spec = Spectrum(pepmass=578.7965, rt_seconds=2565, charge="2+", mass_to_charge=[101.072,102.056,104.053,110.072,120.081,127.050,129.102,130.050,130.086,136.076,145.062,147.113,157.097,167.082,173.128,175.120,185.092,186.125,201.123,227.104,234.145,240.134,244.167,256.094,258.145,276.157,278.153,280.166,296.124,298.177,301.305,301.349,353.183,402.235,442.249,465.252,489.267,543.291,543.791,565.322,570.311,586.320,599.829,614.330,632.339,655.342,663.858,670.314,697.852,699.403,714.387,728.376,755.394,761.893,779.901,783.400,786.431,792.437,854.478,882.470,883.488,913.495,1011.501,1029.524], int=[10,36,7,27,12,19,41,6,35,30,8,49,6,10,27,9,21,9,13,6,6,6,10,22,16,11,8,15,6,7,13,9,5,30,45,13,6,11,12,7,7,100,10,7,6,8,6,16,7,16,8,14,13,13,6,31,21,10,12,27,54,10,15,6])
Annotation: 586.320 y6 | 883.488 y9 | 147.113 y1 | 442.249 y9 2+ | 129.102 y1-H2O | 102.056 immonium E | 130.086 y1-NH3 | 402.235 y4 | 256.094 b3-H2O | 786.431 y8 | 127.050 b2-H2O | 699.403 y7 | 280.166 int PSL-H2O | 145.062 b2 | 298.177 int PSL | 489.267 y5 | 234.145 y2 | 353.183 int PSPA
Call: GSEPSLPSPASK
Posterior probability: 0.99
Intensity explained: 49% | Observed mass: 1155.578 Da | Residues the ladder does not order: G1-S2, P9-A10

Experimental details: Biological source: Mus musculus. Enzyme: trypsin. These are HCD spectra acquired on Q Exactive HF.